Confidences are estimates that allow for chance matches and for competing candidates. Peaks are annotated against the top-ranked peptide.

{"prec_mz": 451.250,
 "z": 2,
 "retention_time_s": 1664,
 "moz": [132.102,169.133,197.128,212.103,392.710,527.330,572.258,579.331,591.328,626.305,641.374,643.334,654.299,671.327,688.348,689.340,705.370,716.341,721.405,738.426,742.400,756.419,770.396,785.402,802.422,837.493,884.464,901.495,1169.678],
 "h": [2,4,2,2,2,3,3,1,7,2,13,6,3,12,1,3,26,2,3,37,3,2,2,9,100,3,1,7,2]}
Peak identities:
* 132.10 = y1
* 169.13 = a2
* 197.13 = b2
* 212.10 = internal PN
* 527.33 = y5-64
* 572.26 = internal PNGRM(+15.99)
* 591.33 = y5
* 641.37 = y6-64
* 643.33 = a6
* 654.30 = b6-17
* 671.33 = b6
* 688.35 = y6-17
* 705.37 = y6
* 738.43 = y7-64
* 742.40 = a7
* 770.40 = b7
* 785.40 = y7-17
* 802.42 = y7
* 901.50 = parent
Best hit: VPNGRM(+15.99)VL, 99%
Mods: oxidation on M6 | Formula: C38H68N12O11S | Monoisotopic mass: 900.4851 Da | Explained intensity: 92% | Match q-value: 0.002 | Measured neutral mass: 900.485 Da

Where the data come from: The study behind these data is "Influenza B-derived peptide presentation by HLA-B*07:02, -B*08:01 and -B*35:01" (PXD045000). Source species: Homo sapiens. Experimental condition: strain: C1R.B*07:02; material: B-lymphoblastoid cells; genotype: transfected with HLA-B*07:02; treatment: uninfected; extract: HLA class I peptides immunopurified with W6/32 antibody; fraction: pool 6. Keep in mind that nobody digested this sample with a protease before measuring it. The mass spectrometer was Q Exactive.